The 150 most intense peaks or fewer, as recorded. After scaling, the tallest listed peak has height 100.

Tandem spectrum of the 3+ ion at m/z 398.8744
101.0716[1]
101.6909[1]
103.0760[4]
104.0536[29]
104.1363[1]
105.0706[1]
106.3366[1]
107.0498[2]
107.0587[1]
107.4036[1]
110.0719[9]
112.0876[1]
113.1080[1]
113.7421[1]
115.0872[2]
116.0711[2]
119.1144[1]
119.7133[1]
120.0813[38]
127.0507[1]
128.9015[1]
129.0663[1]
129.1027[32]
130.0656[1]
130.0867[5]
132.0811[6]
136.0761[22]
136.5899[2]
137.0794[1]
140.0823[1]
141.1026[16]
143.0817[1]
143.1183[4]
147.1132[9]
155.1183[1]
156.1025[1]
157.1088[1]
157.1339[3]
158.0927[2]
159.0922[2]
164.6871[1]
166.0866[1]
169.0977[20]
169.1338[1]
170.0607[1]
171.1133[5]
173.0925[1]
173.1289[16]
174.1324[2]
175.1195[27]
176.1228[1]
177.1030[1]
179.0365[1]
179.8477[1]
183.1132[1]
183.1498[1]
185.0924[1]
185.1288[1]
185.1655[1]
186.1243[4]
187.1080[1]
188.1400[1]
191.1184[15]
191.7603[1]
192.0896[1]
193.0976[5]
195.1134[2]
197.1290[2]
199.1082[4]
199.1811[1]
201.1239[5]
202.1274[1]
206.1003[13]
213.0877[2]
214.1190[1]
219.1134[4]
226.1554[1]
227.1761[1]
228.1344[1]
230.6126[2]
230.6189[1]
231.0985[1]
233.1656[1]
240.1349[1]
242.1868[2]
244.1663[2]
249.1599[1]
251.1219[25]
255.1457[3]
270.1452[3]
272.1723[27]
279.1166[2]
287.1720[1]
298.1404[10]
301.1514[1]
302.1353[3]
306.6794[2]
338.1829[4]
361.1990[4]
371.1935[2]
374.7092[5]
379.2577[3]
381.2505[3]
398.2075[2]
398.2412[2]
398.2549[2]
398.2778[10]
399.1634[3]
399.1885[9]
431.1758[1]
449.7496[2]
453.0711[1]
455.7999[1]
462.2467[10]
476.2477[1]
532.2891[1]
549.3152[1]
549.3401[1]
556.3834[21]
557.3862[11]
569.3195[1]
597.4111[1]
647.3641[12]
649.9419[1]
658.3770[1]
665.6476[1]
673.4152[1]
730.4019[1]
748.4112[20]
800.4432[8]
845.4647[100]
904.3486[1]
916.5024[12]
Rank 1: MFAPTK(+57.02)TWR (90%)
Mods: carbamidomethylation on K6; Elemental formula: C55H83N15O13S; Precursor error: -0.1 ppm; Matched intensity: 52%; Cleavages seen: 8 of 8; Protein: Large ribosomal subunit protein uL4 (Rpl4, Q9D8E6); Stretches of unproven order: none
Fragment assignments:
  104.0536 immonium M
  112.0876 immonium R-NH3
  120.0813 immonium F
  141.1026 int. AP-CO
  157.1088 y1-H2O
  158.0927 y1-NH3
  159.0922 immonium W
  169.0977 int. AP
  171.1133 int. PT-CO
  175.1195 y1
  176.1228 y1 M+1
  191.1184 int. FA-CO
  199.1082 int. PT
  219.1134 int. FA
  251.1219 a2
  270.1452 int. APT
  279.1166 b2
  287.1720 int. TK(+57.02)
  361.1990 y2
  374.7092 y5++
  449.7496 y7-H2O++
  462.2467 y3
  532.2891 y8++
  647.3641 y4
  730.4019 y5-H2O
  748.4112 y5
  845.4647 y6
  916.5024 y7

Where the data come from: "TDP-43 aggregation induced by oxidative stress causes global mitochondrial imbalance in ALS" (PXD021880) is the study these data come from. The sample analysed here came from Mus musculus. Digestion was done with trypsin. Data acquired on Q Exactive HF. These are deconvoluted peaks, so an ion of higher charge, the precursor included, can appear at its 1+ m/z.